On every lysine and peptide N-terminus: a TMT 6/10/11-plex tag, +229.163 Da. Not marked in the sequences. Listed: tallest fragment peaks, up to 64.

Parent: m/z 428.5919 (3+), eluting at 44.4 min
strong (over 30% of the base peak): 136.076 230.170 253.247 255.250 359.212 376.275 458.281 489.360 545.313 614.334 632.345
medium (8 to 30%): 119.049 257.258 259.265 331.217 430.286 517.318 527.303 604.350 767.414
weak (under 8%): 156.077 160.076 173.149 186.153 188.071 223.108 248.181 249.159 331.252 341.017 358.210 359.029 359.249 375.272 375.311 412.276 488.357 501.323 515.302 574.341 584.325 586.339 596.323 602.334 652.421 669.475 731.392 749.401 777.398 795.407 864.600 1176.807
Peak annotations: 376.28 = y(1) +K | 489.36 = y(2) +L | 652.42 = y(3) +Y | 359.21 = b(1) +E | 458.28 = b(2) +V | 545.31 = b(3) +S | 632.35 = b(4) +S | 795.41 = b(5) +Y | 359.25 = y(1)-NH3 | 527.30 = b(3)-H2O | 614.33 = b(4)-H2O | 777.40 = b(5)-H2O | 331.22 = a(1) | 430.29 = a(2) | 517.32 = a(3) | 604.35 = a(4) | 767.41 = a(5) | 136.08 = imm. Y | 230.17 = intact tag
Putative peptide: EVSSYLK (firm, 99%)
PTMs: only the fixed ones; Formula: C53[13C]8H100N10[15N]2O17; Calculated monoisotopic mass: 1282.7538 Da; Precursor mass error: +0.0 ppm; Bond coverage: 6 of 6

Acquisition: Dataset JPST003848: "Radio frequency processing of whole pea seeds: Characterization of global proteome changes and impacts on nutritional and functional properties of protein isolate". The analysed material came from Lathyrus oleraceus subsp. oleraceus. Sample details: material: seed protein isolate. Proteolytic enzyme: trypsin. Spectrometer: Q Exactive.